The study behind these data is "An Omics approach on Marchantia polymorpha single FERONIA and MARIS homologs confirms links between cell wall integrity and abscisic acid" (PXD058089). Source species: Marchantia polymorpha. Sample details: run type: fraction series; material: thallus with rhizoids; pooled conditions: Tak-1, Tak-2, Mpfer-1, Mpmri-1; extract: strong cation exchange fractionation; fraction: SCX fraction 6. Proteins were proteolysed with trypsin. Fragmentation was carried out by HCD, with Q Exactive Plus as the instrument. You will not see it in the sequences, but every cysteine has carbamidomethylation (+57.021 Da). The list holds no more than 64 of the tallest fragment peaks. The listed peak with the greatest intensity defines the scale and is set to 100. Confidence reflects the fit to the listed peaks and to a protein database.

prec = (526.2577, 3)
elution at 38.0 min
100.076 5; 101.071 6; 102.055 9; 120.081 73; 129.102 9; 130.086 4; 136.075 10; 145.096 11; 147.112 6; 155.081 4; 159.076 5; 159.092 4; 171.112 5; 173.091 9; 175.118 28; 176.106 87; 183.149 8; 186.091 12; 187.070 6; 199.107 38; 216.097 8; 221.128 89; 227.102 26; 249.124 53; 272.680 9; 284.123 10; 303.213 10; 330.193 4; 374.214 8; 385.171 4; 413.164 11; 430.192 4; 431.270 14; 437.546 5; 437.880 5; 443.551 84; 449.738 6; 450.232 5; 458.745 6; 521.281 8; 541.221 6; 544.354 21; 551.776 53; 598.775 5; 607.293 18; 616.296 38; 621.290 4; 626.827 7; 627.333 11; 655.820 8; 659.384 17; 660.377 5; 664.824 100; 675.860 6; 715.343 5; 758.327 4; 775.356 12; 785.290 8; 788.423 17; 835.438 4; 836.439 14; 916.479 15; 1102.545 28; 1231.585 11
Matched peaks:
101.071	imm. Q
102.055	imm. E
120.081	imm. F
159.076	internal-EG-CO
171.112	internal-TP-CO
175.118	y1
187.070	internal-EG
199.107	internal-TP
221.128	a2
227.102	internal-PE
249.124	b2
272.680	y4++
284.123	internal-PEG
303.213	y2
330.193	y5++
385.171	internal-TPEG
413.164	internal-PEGE
431.270	y3
443.551	y11+++
449.738	y7-H2O++
450.232	y7-NH3++
458.745	y7++
541.221	internal-PEGEQ
544.354	y4
551.776	y9++
607.293	y10-H2O++
616.296	y10++
655.820	y11-H2O++
659.384	y5
664.824	y11++
715.343	y12++
788.423	y6
916.479	y7
1102.545	y9
1231.585	y10
Putative IDs:
- FTPEGEQEDLQKR, near certain
Elemental formula: C67H105N19O25; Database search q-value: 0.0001; Protein: NAD(P)-binding domain-containing protein (AXG93_685s1050, A0A176WFE3); Protein positions: 234-246; Measured neutral mass: 1575.751 Da